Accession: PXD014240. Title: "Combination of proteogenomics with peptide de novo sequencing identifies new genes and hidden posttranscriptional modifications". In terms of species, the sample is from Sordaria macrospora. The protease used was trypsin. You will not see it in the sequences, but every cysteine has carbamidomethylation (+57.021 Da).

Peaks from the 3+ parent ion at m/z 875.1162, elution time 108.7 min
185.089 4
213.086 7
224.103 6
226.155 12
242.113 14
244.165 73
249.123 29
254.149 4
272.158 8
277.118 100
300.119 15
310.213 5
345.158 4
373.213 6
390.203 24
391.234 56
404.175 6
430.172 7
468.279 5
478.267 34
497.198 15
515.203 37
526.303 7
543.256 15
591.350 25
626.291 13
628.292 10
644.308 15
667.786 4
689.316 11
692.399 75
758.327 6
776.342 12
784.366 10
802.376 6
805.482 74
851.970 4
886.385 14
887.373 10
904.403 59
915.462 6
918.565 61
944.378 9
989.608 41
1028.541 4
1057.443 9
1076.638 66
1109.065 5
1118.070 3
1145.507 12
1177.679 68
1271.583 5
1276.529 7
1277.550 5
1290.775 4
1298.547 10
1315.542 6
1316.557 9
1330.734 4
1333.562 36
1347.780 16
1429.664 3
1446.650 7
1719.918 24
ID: FELPDSSQPSGMGLTSALLTISFPK, probability 99%
PTMs: none; Calculated monoisotopic mass: 2622.3251 Da; Explained intensity: 84%; Backbone bonds with an ion: 18 of 24; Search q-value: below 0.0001; Protein match: NADH-cytochrome b5 reductase (SMACR_03076, A0A8S8ZR34); Residues the ladder does not order: F1-E2, P4-S6, P9-G11, P24-K25
Explained peaks: 213.086 int. PD; 224.103 int. PSG-H2O; 226.155 y2-H2O; 242.113 int. PSG; 244.165 y2; 249.123 a2; 254.149 int. GLT-H2O; 272.158 int. GLT; 277.118 b2; 300.119 int. PDS; 390.203 b3; 391.234 y3; 430.172 int. PSGMG; 478.267 y4; 543.256 int. PSGMGL; 591.350 y5; 689.316 b6; 692.399 y6; 758.327 b7-H2O; 776.342 b7; 805.482 y7; 851.970 y17-NH3^2; 886.385 b8-H2O; 887.373 b8-NH3; 904.403 b8; 918.565 y8; 989.608 y9; 1076.638 y10; 1109.065 y22-NH3^2; 1145.507 b11; 1177.679 y11; 1276.529 b12; 1290.775 y12; 1315.542 b13-H2O; 1316.557 b13-NH3; 1333.562 b13; 1347.780 y13; 1446.650 b14; 1719.918 y17